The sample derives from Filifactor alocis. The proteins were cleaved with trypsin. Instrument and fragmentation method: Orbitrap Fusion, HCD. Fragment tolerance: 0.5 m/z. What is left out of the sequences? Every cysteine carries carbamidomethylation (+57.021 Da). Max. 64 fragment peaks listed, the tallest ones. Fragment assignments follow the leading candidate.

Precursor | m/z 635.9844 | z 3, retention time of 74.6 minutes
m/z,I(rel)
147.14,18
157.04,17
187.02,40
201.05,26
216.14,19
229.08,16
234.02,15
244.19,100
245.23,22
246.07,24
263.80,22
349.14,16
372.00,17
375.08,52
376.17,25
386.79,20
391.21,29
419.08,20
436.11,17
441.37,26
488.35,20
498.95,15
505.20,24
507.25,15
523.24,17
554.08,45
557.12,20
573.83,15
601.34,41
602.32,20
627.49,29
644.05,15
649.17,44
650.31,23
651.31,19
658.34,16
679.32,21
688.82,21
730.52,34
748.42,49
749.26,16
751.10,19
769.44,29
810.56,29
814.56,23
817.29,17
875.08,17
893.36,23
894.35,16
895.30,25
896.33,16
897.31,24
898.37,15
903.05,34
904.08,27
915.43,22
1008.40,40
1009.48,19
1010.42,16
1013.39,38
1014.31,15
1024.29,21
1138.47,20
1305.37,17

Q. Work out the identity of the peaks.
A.
147.14	y1
229.08	b2-H2O
244.19	y2
375.08	y3
488.35	y4
505.20	y8²⁺
507.25	b9²⁺
554.08	y14³⁺ or b5
601.34	y5
602.32	y5 M+1
730.52	y6
769.44	b7
893.36	y7
894.35	y7 M+1
1008.40	y8
1009.48	y8 M+1
1013.39	b9
1014.31	b9 M+1
1305.37	b11

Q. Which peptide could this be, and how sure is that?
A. FVHGISQEDYELLMPK
Posterior probability: 99%

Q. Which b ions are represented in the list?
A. b7, b9 and b11.

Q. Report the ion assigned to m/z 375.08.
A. m/z 375.08 is identified as y3, representing the last 3 residues (MPK), charge 1+.

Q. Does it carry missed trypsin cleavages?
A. None were missed.

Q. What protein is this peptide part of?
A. Penicillin-binding protein, transpeptidase domain protein (HMPREF0389_00555, D6GSJ7), residues 453 to 468.